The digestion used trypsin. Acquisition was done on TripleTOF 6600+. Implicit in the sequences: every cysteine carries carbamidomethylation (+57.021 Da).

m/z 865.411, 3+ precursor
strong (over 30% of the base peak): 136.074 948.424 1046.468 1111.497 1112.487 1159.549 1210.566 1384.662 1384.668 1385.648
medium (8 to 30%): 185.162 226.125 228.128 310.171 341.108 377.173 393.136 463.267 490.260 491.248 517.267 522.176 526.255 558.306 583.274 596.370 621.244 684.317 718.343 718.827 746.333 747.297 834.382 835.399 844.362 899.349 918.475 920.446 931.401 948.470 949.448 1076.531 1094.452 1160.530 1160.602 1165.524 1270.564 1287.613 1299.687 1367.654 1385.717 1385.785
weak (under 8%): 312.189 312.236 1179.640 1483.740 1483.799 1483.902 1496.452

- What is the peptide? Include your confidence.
  VLDYVEDNYVPQIDEYLSEYK
Match confidence: 0.99

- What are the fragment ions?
  y2: 310.17
y4: 526.26
y8: 1046.47
y9: 1159.55
y10: 1287.61
y11: 1384.66
y12: 1483.74
b4: 491.25
b7: 834.38
b8: 948.42
b9: 1111.50
b10: 1210.57
y10-NH3: 1270.56
y11-NH3: 1367.65
y11-NH3 2+: 684.32
b8-NH3: 931.40
b9-NH3: 1094.45
a2: 185.16
PQIDE internal: 583.27
PQIDEY internal: 746.33
imm Y: 136.07

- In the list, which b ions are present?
  b4, b7, b8, b9 and b10.